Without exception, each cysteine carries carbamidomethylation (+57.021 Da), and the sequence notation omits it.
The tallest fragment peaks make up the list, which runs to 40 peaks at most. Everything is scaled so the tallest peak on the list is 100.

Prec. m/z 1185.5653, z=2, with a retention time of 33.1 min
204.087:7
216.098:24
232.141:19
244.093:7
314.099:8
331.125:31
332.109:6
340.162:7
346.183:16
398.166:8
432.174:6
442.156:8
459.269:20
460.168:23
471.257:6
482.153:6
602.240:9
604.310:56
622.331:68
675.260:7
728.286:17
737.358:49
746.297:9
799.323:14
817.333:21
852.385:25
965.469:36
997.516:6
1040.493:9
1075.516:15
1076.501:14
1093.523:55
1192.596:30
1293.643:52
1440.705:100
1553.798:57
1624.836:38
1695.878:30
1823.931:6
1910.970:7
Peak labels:
232.14 → y2 +GR
346.18 → y3 +N
459.27 → y4 +L
622.33 → y5 +Y
737.36 → y6 +D
852.39 → y7 +D
965.47 → y8 +L
1093.52 → y9 +Q
1192.60 → y10 +V
1293.64 → y11 +T
1440.71 → y12 +F
1553.80 → y13 +I
1624.84 → y14 +A
1695.88 → y15 +A
1823.93 → y17 +GA
1910.97 → y18 +S
216.10 → b2 +SQ
331.13 → b3 +D
460.17 → b4 +E
675.26 → b7 +SGA
746.30 → b8 +A
817.33 → b9 +A
1075.52 → y9-H2O
1076.50 → y9-NH3
314.10 → b3-NH3
442.16 → b4-H2O
728.29 → b8-H2O
799.32 → b9-H2O
432.17 → a4
244.09 → QD internal
332.11 → DES internal
Possible peptides:
- SQDESGAAAIFTVQLDDYLNGR: 99%
PTMs: none; Chemical formula: C101H156N28O38; Precursor mass error: +1.1 ppm; Share of listed intensity explained: 88%; Cleavages seen: 18 of 21

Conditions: organism=Homo sapiens. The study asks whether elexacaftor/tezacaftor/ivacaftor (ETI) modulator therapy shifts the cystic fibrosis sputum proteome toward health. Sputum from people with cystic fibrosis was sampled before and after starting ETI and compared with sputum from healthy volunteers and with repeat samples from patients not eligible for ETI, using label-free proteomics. Recorded for this sample: material: sputum. Digestion: trypsin. Which instrument? Q Exactive HF.